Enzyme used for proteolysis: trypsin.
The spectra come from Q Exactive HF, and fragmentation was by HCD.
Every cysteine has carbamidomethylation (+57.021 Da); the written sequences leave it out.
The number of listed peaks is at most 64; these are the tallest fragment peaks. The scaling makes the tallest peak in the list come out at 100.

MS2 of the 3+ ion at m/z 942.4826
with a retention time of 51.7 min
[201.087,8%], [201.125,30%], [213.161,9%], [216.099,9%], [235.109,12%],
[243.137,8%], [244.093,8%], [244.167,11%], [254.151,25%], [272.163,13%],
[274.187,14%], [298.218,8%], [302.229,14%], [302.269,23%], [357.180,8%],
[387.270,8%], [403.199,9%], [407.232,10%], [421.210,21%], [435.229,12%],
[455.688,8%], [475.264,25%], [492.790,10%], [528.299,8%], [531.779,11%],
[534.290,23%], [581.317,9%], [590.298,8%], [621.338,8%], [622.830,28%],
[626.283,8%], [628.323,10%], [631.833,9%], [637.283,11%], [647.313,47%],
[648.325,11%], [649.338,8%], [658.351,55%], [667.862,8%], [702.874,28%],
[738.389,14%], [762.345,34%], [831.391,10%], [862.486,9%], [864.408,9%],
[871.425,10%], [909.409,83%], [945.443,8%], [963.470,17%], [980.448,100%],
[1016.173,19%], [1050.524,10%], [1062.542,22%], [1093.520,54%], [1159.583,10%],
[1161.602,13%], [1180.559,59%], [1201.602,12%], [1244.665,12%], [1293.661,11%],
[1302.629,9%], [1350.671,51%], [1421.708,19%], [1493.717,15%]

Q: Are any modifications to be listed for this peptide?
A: None.

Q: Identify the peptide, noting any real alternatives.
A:
1. LSAYVSGADVVVTAAAGLSLAFDGDSNVR, fairly high, 90%

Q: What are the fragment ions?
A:
- b2, 201.125
- int(SGA), 216.099
- int(AY), 235.109
- int(GAD), 244.093
- a3, 244.167
- b3-H2O, 254.151
- b3, 272.163
- y2, 274.187
- a4, 407.232
- int(SAYV), 421.210
- b4, 435.229
- y4, 475.264
- b5, 534.290
- y5, 590.298
- y6, 647.313
- y7, 762.345
- b9, 864.408
- y8, 909.409
- b10, 963.470
- y9, 980.448
- b11, 1062.542
- y10, 1093.520
- b12, 1161.602
- y11, 1180.559
- b13-H2O, 1244.665
- y12, 1293.661
- y13, 1350.671
- y14, 1421.708

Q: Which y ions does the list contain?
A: y2, y4, y5, y6, y7, y8, y9, y10, y11, y12, y13 and y14.

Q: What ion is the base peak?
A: The ion at m/z 980.448 is y9, corresponding to the last 9 residues (AFDGDSNVR), charge 1+.

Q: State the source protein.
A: Fc gamma binding protein (FCGBP, A0A3Q2I7S8), residues 1867 to 1895.

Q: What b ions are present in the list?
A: b2, b3, b4, b5, b9, b10, b11 and b12.